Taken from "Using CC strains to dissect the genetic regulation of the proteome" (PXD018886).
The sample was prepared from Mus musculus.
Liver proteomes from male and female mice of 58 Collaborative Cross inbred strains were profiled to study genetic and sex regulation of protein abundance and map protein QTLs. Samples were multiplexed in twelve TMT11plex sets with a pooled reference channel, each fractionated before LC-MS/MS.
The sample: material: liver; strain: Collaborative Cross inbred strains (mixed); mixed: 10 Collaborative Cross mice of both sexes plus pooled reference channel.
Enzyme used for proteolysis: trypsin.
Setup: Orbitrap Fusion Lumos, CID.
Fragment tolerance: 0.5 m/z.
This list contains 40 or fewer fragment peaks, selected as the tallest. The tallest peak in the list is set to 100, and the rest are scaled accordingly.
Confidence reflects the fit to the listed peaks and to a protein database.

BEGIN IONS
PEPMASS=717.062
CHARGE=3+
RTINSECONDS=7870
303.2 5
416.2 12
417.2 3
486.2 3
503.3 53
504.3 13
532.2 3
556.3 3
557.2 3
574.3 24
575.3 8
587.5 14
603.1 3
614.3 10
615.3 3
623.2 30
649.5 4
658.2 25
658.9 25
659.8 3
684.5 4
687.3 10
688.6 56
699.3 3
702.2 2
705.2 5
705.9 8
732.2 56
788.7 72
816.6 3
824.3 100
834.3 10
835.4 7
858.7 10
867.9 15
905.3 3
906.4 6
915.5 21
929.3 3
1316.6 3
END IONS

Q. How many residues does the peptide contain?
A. The peptide is 18 residues long.

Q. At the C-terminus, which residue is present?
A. Arginine, symbol R.

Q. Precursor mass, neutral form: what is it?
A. Taking the proton mass 1.00728 off the m/z and then multiplying by 3 gives 2148.164 Da.

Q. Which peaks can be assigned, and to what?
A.
303.2  y2+
416.2  y3+
503.3  y4+
574.3  y5+
687.3  y6+
834.3  y7+
905.3  y8+
614.3  b4+
929.3  b7+
587.5  b9++
623.2  b10++
658.2  b11++
732.2  b12++
788.7  b13++
824.3  b14++
867.9  b15++
486.2  y4-NH3+
556.3  y5-H2O+
649.5  b11-H2O++
915.5  b16-H2O++ or b16-NH3++
417.2  y3+ M+1
504.3  y4+ M+1
575.3  y5+ M+1
615.3  b4+ M+1
835.4  y7+ M+1

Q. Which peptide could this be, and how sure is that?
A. [+229.1629]-IASLVSEDEAAFLASLQR
Match probability: 0.99

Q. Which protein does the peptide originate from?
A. Alanine--tRNA ligase, mitochondrial (Aars2, Q14CH7), residues 392 to 409.